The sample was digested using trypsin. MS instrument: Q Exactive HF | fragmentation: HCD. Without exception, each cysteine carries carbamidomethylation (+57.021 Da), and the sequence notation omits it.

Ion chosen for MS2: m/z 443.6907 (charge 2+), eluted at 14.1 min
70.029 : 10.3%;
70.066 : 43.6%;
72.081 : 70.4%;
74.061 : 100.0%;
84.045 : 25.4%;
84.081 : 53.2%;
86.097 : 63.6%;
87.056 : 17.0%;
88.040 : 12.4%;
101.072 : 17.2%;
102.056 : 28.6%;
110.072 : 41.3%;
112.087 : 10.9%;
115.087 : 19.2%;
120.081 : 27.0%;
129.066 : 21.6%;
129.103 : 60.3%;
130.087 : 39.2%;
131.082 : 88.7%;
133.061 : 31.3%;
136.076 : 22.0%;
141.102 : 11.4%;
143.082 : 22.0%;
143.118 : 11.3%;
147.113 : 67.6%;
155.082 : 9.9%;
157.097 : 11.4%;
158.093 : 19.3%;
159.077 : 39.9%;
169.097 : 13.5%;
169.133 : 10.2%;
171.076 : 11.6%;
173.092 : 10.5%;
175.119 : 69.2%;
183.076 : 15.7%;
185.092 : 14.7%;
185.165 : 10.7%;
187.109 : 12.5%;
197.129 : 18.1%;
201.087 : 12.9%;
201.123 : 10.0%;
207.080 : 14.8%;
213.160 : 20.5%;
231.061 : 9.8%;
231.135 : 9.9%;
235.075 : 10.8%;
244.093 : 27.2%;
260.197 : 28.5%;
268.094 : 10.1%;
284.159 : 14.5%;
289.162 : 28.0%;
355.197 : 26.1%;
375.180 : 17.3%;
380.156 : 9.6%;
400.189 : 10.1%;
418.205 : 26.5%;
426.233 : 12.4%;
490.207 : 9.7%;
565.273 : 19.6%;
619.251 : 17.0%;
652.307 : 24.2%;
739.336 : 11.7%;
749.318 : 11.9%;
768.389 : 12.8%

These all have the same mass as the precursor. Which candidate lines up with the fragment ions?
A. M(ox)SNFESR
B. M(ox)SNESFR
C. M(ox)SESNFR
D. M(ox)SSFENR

D
Count the b and y ions that match: 4 for A, 4 for B, 4 for C and 7 for D.

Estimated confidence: secure, 99%
Peak annotations: 84.045 is E-H2O immonium; 87.056 is N immonium; 102.056 is E immonium; 112.087 is R-NH3 immonium; 120.081 is F immonium; 158.093 is y1-NH3; 171.076 is b2-CH4SO; 175.119 is y1; 207.080 is a2; 235.075 is b2; 289.162 is y2; 418.205 is y3; 565.273 is y4; 652.307 is y5; 739.336 is y6